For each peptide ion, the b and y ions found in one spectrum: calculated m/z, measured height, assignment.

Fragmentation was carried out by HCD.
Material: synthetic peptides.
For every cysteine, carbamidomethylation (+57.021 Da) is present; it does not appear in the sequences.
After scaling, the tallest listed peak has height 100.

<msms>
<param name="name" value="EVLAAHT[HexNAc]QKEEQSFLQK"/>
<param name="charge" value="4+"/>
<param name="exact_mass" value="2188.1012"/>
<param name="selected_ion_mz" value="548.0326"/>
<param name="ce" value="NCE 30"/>
<mzs>147.11 229.12 275.17 342.20 388.26 504.75 535.32 568.80 622.36 632.83 654.34 750.41 879.46 1008.50 1136.59</mzs>
<intensities>18 15 12 2 11 3 8 9 20 3 3 16 100 14 6</intensities>
<ion>"y1" "b2" "y2" "b3" "y3" "y8++" "y4" "y9++" "y5" "y10++" "y15+++" "y6" "y7" "y8" "y9"</ion>
</msms>

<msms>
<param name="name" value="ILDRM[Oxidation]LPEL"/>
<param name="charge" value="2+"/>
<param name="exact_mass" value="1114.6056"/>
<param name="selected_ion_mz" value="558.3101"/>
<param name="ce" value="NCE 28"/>
<mzs>132.10 227.18 358.20 379.72 428.24 492.76 645.34 758.42 889.44 984.52 1002.53</mzs>
<intensities>19 30 48 11 15 18 10 100 25 40 16</intensities>
<ion>"y1" "b2" "y3" "b6++" "b7++" "b8++" "b5" "b6" "y7" "b8" "y8"</ion>
</msms>

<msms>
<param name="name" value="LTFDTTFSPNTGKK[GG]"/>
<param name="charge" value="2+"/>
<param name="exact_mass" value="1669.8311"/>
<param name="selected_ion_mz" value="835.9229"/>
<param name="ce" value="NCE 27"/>
<mzs>215.14 261.16 362.21 389.25 446.27 477.23 547.32 578.28 597.81 655.32 679.33 728.86 758.42 779.38 826.40 845.45 913.43 992.52 1093.56 1124.53 1194.61 1309.64 1456.71 1557.75</mzs>
<intensities>20 17 2 8 18 13 12 8 3 3 6 21 100 11 5 85 6 58 41 2 26 22 15 1</intensities>
<ion>"b2" "y1" "b3" "y2" "y3" "b4" "y4" "b5" "y10++" "y11++" "b6" "y12++" "y6" "y13++" "b7" "y7" "b8" "y8" "y9" "b10" "y10" "y11" "y12" "y13"</ion>
</msms>

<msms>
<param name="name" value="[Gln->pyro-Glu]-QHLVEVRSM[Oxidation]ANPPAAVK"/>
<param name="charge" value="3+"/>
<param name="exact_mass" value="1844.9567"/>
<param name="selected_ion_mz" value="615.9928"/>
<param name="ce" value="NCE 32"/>
<mzs>147.11 246.18 249.10 291.68 317.22 362.18 423.24 461.25 485.31 540.27 575.79 579.31 582.36 590.29 628.84 632.81 681.34 689.36 693.36 696.40 742.90 765.38 767.44 799.44 1264.61</mzs>
<intensities>24 12 100 2 6 51 1 11 4 2 2 7 21 8 19 23 4 2 36 2 42 4 17 26 10</intensities>
<ion>"y1" "y2" "b2" "y6++" "y3" "b3" "b7++" "b4" "y5" "b9++" "b10++" "y11++" "y6" "b5" "y12++" "b11++" "b12++" "b6" "y13++" "y7" "y14++" "b14++" "y8" "y15++" "b11"</ion>
</msms>

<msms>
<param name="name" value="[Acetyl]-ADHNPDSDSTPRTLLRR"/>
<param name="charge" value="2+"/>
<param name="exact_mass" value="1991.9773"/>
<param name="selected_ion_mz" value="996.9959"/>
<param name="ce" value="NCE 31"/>
<mzs>175.12 366.14 480.18 550.34 557.39 577.24 651.37 658.44 692.26 757.41 779.30 814.43 882.96 894.32 909.94 911.59 940.47 1099.67 1214.70 1301.73 1335.56 1818.87</mzs>
<intensities>78 12 33 11 1 1 30 2 26 8 1 2 100 28 26 3 3 21 1 8 1 6</intensities>
<ion>"y1" "b3" "b4" "y9++" "y4" "b5" "y11++" "y5" "b6" "y13++" "b7" "y14++" "y15++" "b8" "b16++" "y7" "y16++" "y9" "y10" "y11" "b12" "b16"</ion>
</msms>